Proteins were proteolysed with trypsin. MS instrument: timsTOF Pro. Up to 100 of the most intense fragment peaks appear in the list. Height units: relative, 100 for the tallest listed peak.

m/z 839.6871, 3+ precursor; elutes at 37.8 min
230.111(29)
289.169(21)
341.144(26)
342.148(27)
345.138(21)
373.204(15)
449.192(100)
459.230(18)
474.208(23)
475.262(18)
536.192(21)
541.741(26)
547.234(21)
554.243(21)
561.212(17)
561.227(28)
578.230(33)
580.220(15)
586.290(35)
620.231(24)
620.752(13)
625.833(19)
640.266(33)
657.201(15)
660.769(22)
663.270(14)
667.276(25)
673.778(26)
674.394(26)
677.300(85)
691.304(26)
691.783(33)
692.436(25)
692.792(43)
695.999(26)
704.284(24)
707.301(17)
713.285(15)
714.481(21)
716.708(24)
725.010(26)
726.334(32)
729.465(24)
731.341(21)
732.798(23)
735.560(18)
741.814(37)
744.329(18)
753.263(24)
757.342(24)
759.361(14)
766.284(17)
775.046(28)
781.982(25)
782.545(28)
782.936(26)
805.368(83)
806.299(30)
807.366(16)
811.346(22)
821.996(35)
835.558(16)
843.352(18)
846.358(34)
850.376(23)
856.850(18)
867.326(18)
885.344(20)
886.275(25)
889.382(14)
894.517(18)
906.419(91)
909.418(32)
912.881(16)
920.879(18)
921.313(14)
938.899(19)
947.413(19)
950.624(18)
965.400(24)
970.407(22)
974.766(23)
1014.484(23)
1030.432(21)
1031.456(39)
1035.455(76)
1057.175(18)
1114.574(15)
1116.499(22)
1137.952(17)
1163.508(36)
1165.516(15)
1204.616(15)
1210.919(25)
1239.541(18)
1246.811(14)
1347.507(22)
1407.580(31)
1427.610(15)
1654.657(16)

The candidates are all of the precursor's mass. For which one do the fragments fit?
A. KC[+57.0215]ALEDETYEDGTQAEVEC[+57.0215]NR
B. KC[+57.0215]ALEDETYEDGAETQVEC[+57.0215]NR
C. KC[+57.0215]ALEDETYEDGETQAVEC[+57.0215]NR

It is B, KC[+57.0215]ALEDETYEDGAETQVEC[+57.0215]NR. b and y ions matched to peaks: 12 for A, 17 for B and 13 for C.

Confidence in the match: near certain
Fragment annotation:
| m/z | ion |
|---|---|
| 449.192 | y3 |
| 474.208 | b8++ |
| 547.234 | b9-NH3++ |
| 561.212 | y4-NH3 |
| 578.230 | y4 |
| 677.300 | y5 |
| 704.284 | y12++ |
| 732.798 | b13-H2O++ |
| 741.814 | b13++ |
| 805.368 | y6 |
| 846.358 | b7 |
| 856.850 | b15++ |
| 889.382 | y7-NH3 |
| 906.419 | y7 |
| 920.879 | b16++ |
| 947.413 | b8 |
| 970.407 | b17++ |
| 1035.455 | y8 |
| 1163.508 | y10 |
| 1239.541 | b10 |
| 1407.580 | y12 |
| 1654.657 | y14-NH3 |